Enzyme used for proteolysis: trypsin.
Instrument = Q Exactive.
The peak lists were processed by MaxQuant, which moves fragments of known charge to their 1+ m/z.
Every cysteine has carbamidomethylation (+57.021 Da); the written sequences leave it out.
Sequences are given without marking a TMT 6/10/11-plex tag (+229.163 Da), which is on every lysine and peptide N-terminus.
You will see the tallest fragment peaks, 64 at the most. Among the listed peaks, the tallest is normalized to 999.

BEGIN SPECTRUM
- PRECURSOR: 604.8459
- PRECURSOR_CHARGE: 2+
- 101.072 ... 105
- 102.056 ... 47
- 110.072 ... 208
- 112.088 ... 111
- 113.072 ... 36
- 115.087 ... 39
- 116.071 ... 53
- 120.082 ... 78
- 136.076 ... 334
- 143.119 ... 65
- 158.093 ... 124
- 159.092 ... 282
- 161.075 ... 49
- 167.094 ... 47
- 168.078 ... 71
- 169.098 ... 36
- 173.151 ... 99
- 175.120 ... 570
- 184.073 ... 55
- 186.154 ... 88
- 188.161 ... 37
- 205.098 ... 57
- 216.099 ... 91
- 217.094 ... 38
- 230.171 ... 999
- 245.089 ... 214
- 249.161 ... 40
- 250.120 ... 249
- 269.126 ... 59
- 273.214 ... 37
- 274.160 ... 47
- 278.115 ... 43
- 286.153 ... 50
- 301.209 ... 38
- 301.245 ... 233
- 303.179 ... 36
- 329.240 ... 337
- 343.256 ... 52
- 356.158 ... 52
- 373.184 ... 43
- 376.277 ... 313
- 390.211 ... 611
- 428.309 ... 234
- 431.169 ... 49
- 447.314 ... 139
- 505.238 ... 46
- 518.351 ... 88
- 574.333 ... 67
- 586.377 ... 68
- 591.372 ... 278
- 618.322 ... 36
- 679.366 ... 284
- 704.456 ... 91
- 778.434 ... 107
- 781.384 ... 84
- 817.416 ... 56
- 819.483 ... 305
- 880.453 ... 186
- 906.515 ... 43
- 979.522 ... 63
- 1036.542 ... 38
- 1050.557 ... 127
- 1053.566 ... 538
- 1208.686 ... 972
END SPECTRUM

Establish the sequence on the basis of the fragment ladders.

Precursor record: m/z 604.8459 | charge 2+ | neutral mass 1207.677 Da.

y ladder as read from the C-terminus, with water plus a proton (19.018) as the base:
y1 175.120: +156.102 = R
y2 303.179: +128.059 = Q
y3 390.211: +87.032 = S
y4 505.238: +115.027 = D
y5 618.322: +113.084 = L/I
y6 781.384: +163.062 = Y
y7 880.453: +99.069 = V
Delta mass, final y ion to intact peptide (MH+): 328.23 = V with the terminal +229.16

b series read N-terminus first; origin at a proton (1.007):
b1 329.240: +328.233 = V with the terminal +229.16
b2 428.309: +99.069 = V
b3 591.372: +163.063 = Y
b4 704.456: +113.084 = L/I
b5 819.483: +115.027 = D
b6 906.515: +87.032 = S
Going from the last b ion to the whole peptide (MH+ minus water): 284.16 = a gap that could be Q + R

So the match is VVYIDSQR, and its mass works out to 1207.676 Da. Telling L from I takes more than these masses.

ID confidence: 0.99
Fragment matches:
101.072,immonium Q
112.088,immonium R-NH3
136.076,immonium Y
158.093,y1-NH3
175.120,y1
230.171,intact tag
286.153,y2-NH3
301.245,a1
303.179,y2
329.240,b1
373.184,y3-NH3
390.211,y3
428.309,b2
505.238,y4
591.372,b3
618.322,y5
704.456,b4
781.384,y6
819.483,b5
880.453,y7
906.515,b6
1208.686,parent